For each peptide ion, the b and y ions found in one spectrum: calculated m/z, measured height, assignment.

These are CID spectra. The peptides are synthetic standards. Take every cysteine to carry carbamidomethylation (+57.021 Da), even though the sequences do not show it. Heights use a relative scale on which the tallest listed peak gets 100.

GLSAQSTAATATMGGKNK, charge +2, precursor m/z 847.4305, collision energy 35
MZ:959.48 I:100 ion:b11, MZ:978.50 I:79 ion:y10, MZ:1237.62 I:77 ion:y13
MZ:1049.54 I:77 ion:y11, MZ:907.47 I:65 ion:y9, MZ:716.36 I:51 ion:b8
MZ:806.42 I:49 ion:y8, MZ:762.38 I:46 ion:y16++, MZ:1150.59 I:46 ion:y12
MZ:718.86 I:43 ion:y15++, MZ:735.38 I:42 ion:y7, MZ:1365.68 I:31 ion:y14
MZ:503.29 I:29 ion:y5, MZ:717.36 I:24 ion:b16++, MZ:634.33 I:23 ion:y6
MZ:683.34 I:20 ion:y14++, MZ:446.27 I:12 ion:y4, MZ:329.18 I:11 ion:b4
MZ:544.27 I:10 ion:b6, MZ:787.39 I:10 ion:b9, MZ:619.31 I:10 ion:y13++
MZ:774.38 I:9 ion:b17++, MZ:818.92 I:9 ion:y17++, MZ:645.32 I:9 ion:b7
MZ:457.24 I:9 ion:b5, MZ:1433.71 I:8 ion:b16, MZ:888.44 I:6 ion:b10
MZ:261.16 I:5 ion:y2, MZ:525.27 I:5 ion:y11++, MZ:389.25 I:5 ion:y3
MZ:1436.72 I:4 ion:y15, MZ:1547.75 I:4 ion:b17, MZ:1191.57 I:4 ion:b13
MZ:1060.53 I:3 ion:b12, MZ:1523.75 I:2 ion:y16, MZ:258.14 I:2 ion:b3
MZ:1248.59 I:2 ion:b14, MZ:1305.61 I:2 ion:b15, MZ:454.24 I:2 ion:y9++

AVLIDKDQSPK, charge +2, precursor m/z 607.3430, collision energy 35
MZ:522.29 I:100 ion:y9++, MZ:817.41 I:61 ion:y7, MZ:755.43 I:42 ion:b7
MZ:930.49 I:33 ion:y8, MZ:459.26 I:33 ion:y4, MZ:702.38 I:25 ion:y6
MZ:465.75 I:21 ion:y8++, MZ:284.20 I:19 ion:b3, MZ:1043.57 I:18 ion:y9
MZ:574.28 I:15 ion:y5, MZ:442.25 I:13 ion:b8++, MZ:244.17 I:10 ion:y2
MZ:970.52 I:10 ion:b9, MZ:512.31 I:6 ion:b5, MZ:409.21 I:5 ion:y7++
MZ:571.82 I:5 ion:y10++, MZ:331.20 I:4 ion:y3, MZ:397.28 I:4 ion:b4
MZ:883.49 I:4 ion:b8, MZ:640.40 I:2 ion:b6, MZ:485.76 I:2 ion:b9++
MZ:351.69 I:2 ion:y6++, MZ:1067.57 I:1 ion:b10, MZ:171.11 I:1 ion:b2
MZ:534.29 I:1 ion:b10++, MZ:287.65 I:1 ion:y5++, MZ:320.71 I:1 ion:b6++
MZ:378.22 I:1 ion:b7++, MZ:1142.64 I:1 ion:y10

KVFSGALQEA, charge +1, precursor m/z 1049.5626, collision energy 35
MZ:960.51 I:100 ion:b9, MZ:831.47 I:65 ion:b8, MZ:703.41 I:61 ion:b7
MZ:675.33 I:22 ion:y7, MZ:822.40 I:14 ion:y8, MZ:590.33 I:14 ion:b6
MZ:462.27 I:5 ion:b4, MZ:921.47 I:5 ion:y9, MZ:588.30 I:5 ion:y6
MZ:519.29 I:4 ion:b5, MZ:460.24 I:2 ion:y4, MZ:347.16 I:1 ion:y3
MZ:375.24 I:1 ion:b3

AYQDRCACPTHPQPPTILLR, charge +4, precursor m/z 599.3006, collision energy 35
MZ:720.70 I:100 ion:y18+++, MZ:685.40 I:39 ion:y12++, MZ:678.01 I:25 ion:y17+++
MZ:513.20 I:12 ion:b8++, MZ:793.34 I:12 ion:b13++, MZ:765.42 I:11 ion:y13++
MZ:517.82 I:11 ion:y9++, MZ:405.27 I:9 ion:y7++, MZ:235.11 I:7 ion:b2
MZ:775.05 I:6 ion:y19+++, MZ:794.33 I:6 ion:b6, MZ:680.78 I:5 ion:b11++
MZ:514.37 I:5 ion:y4, MZ:529.23 I:4 ion:b13+++, MZ:433.18 I:4 ion:b7++
MZ:639.67 I:3 ion:y16+++, MZ:809.52 I:3 ion:y7, MZ:587.64 I:3 ion:y15+++
MZ:800.94 I:2 ion:y14++, MZ:510.61 I:2 ion:y13+++, MZ:561.58 I:2 ion:b14+++
MZ:561.73 I:2 ion:b9++, MZ:457.27 I:2 ion:y12+++, MZ:841.86 I:2 ion:b14++
MZ:712.47 I:2 ion:y6, MZ:586.35 I:2 ion:y10++, MZ:363.17 I:2 ion:b3
MZ:865.36 I:1 ion:b7, MZ:401.29 I:1 ion:y3, MZ:636.87 I:1 ion:y11++
MZ:478.19 I:1 ion:b4, MZ:615.42 I:1 ion:y5, MZ:534.29 I:1 ion:y14+++
MZ:317.65 I:1 ion:b5++, MZ:356.74 I:1 ion:y6++, MZ:627.61 I:1 ion:b16+++
MZ:1025.39 I:1 ion:b8, MZ:424.92 I:1 ion:y11+++, MZ:486.54 I:1 ion:b12+++
MZ:729.31 I:1 ion:b12++, MZ:288.20 I:1 ion:y2, MZ:1034.64 I:1 ion:y9
MZ:469.30 I:1 ion:y8++, MZ:593.93 I:1 ion:b15+++, MZ:257.69 I:1 ion:y4++
MZ:308.21 I:1 ion:y5++, MZ:703.00 I:1 ion:b18+++, MZ:454.19 I:1 ion:b11+++
MZ:740.69 I:1 ion:b19+++, MZ:1016.51 I:1 ion:y17++, MZ:937.58 I:1 ion:y8
MZ:201.15 I:1 ion:y3++, MZ:665.31 I:1 ion:b17+++, MZ:175.12 I:1 ion:y1
MZ:391.24 I:1 ion:y10+++, MZ:1054.00 I:1 ion:b18++, MZ:1162.08 I:1 ion:y19++
MZ:1122.45 I:1 ion:b9, MZ:890.39 I:1 ion:b15++

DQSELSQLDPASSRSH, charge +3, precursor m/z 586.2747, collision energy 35
MZ:757.37 I:100 ion:y14++, MZ:757.86 I:100 ion:b14++, MZ:713.85 I:22 ion:y13++
MZ:371.19 I:15 ion:y7++, MZ:649.33 I:13 ion:y12++, MZ:592.79 I:11 ion:y11++
MZ:741.36 I:10 ion:y7, MZ:244.09 I:9 ion:b2, MZ:573.25 I:8 ion:b5
MZ:573.27 I:8 ion:y5, MZ:485.24 I:7 ion:y9++, MZ:549.27 I:6 ion:y10++
MZ:428.70 I:4 ion:y8++, MZ:1016.45 I:3 ion:b9, MZ:801.37 I:3 ion:b15++
MZ:460.17 I:3 ion:b4, MZ:486.24 I:3 ion:y4, MZ:660.28 I:2 ion:b6
MZ:856.39 I:2 ion:y8, MZ:788.34 I:2 ion:b7, MZ:644.31 I:2 ion:y6
MZ:331.12 I:1 ion:b3, MZ:901.43 I:1 ion:b8, MZ:969.47 I:1 ion:y9
MZ:243.11 I:1 ion:y2, MZ:399.21 I:1 ion:y3, MZ:287.14 I:1 ion:y5++
MZ:821.40 I:1 ion:y15++, MZ:1097.53 I:1 ion:y10, MZ:1358.61 I:1 ion:b13
MZ:1184.54 I:1 ion:b11, MZ:1184.57 I:1 ion:y11, MZ:200.11 I:1 ion:y3++
MZ:1271.57 I:1 ion:b12, MZ:1113.51 I:1 ion:b10, MZ:1297.65 I:1 ion:y12

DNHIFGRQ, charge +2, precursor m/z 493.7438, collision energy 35
MZ:507.27 I:100 ion:y4, MZ:379.21 I:79 ion:y6++, MZ:620.35 I:53 ion:y5
MZ:367.14 I:41 ion:b3, MZ:436.23 I:38 ion:y7++, MZ:480.22 I:37 ion:b4
MZ:360.20 I:23 ion:y3, MZ:627.29 I:14 ion:b5, MZ:420.71 I:14 ion:b7++
MZ:757.41 I:10 ion:y6, MZ:840.41 I:7 ion:b7, MZ:684.31 I:3 ion:b6
MZ:303.18 I:2 ion:y2, MZ:147.08 I:2 ion:y1, MZ:230.08 I:2 ion:b2
MZ:254.14 I:1 ion:y4++, MZ:314.15 I:1 ion:b5++

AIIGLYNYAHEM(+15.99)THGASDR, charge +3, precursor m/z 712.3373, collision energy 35
MZ:975.94 I:100 ion:y17++, MZ:834.35 I:100 ion:y14++, MZ:919.40 I:79 ion:y16++
MZ:890.89 I:30 ion:y15++, MZ:752.82 I:27 ion:y13++, MZ:980.95 I:17 ion:b18++
MZ:695.79 I:13 ion:y12++, MZ:614.26 I:9 ion:y11++, MZ:355.23 I:8 ion:b4
MZ:578.74 I:7 ion:y10++, MZ:468.32 I:5 ion:b5, MZ:505.24 I:5 ion:y5
MZ:631.38 I:4 ion:b6, MZ:642.30 I:3 ion:y6, MZ:510.21 I:3 ion:y9++
MZ:253.12 I:2 ion:y5++, MZ:743.34 I:2 ion:y7, MZ:298.21 I:2 ion:b3
MZ:696.83 I:2 ion:b12++, MZ:623.32 I:2 ion:b11++, MZ:445.69 I:2 ion:y8++
MZ:844.40 I:2 ion:b15++, MZ:979.52 I:1 ion:b9, MZ:1019.42 I:1 ion:y9
MZ:908.49 I:1 ion:b8, MZ:1116.58 I:1 ion:b10, MZ:745.42 I:1 ion:b7
MZ:1156.48 I:1 ion:y10, MZ:1493.71 I:1 ion:b13, MZ:377.18 I:1 ion:y3
MZ:372.18 I:1 ion:y7++, MZ:321.65 I:1 ion:y6++, MZ:1032.48 I:1 ion:y18++
MZ:879.92 I:1 ion:b16++, MZ:448.22 I:1 ion:y4, MZ:1227.52 I:1 ion:y11
MZ:1245.63 I:1 ion:b11, MZ:558.80 I:1 ion:b10++, MZ:923.43 I:1 ion:b17++
MZ:747.36 I:1 ion:b13++, MZ:1392.66 I:1 ion:b12, MZ:1390.58 I:1 ion:y12
MZ:290.15 I:1 ion:y2, MZ:1504.62 I:1 ion:y13

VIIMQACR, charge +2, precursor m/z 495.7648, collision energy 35
MZ:778.37 I:100 ion:y6, MZ:665.29 I:44 ion:y5, MZ:389.69 I:35 ion:y6++
MZ:213.16 I:34 ion:b2, MZ:534.25 I:23 ion:y4, MZ:326.24 I:23 ion:b3
MZ:406.19 I:14 ion:y3, MZ:335.15 I:9 ion:y2, MZ:457.28 I:8 ion:b4
MZ:585.34 I:8 ion:b5, MZ:656.38 I:6 ion:b6, MZ:816.41 I:4 ion:b7
MZ:175.12 I:3 ion:y1, MZ:446.23 I:2 ion:y7++, MZ:891.45 I:2 ion:y7
MZ:333.15 I:1 ion:y5++, MZ:267.63 I:1 ion:y4++

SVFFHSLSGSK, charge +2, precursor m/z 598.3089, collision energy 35
MZ:505.26 I:100 ion:y9++, MZ:715.37 I:35 ion:y7, MZ:578.31 I:25 ion:y6
MZ:862.44 I:22 ion:y8, MZ:1009.51 I:19 ion:y9, MZ:358.19 I:14 ion:y7++
MZ:334.18 I:12 ion:b3, MZ:431.72 I:10 ion:y8++, MZ:618.30 I:7 ion:b5
MZ:378.20 I:6 ion:y4, MZ:491.28 I:5 ion:y5, MZ:554.79 I:5 ion:y10++
MZ:481.24 I:4 ion:b4, MZ:453.23 I:3 ion:b8++, MZ:187.11 I:3 ion:b2
MZ:291.17 I:3 ion:y3, MZ:705.34 I:3 ion:b6, MZ:905.45 I:2 ion:b8
MZ:818.42 I:2 ion:b7, MZ:1049.51 I:2 ion:b10, MZ:525.26 I:2 ion:b10++
MZ:481.74 I:1 ion:b9++, MZ:234.14 I:1 ion:y2, MZ:962.47 I:1 ion:b9
MZ:353.17 I:1 ion:b6++, MZ:246.14 I:1 ion:y5++, MZ:1108.58 I:1 ion:y10

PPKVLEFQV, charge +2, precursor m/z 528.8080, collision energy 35
MZ:470.27 I:100 ion:b8++, MZ:811.47 I:33 ion:b7, MZ:664.40 I:26 ion:b6
MZ:939.53 I:10 ion:b8, MZ:959.56 I:10 ion:y8, MZ:393.21 I:8 ion:y3
MZ:480.28 I:8 ion:y8++, MZ:246.14 I:8 ion:y2, MZ:323.21 I:7 ion:b3
MZ:422.28 I:7 ion:b4, MZ:406.24 I:6 ion:b7++, MZ:535.36 I:6 ion:b5
MZ:734.41 I:3 ion:y6, MZ:635.34 I:3 ion:y5, MZ:862.50 I:3 ion:y7
MZ:522.26 I:1 ion:y4, MZ:195.11 I:1 ion:b2, MZ:431.76 I:1 ion:y7++
MZ:268.18 I:1 ion:b5++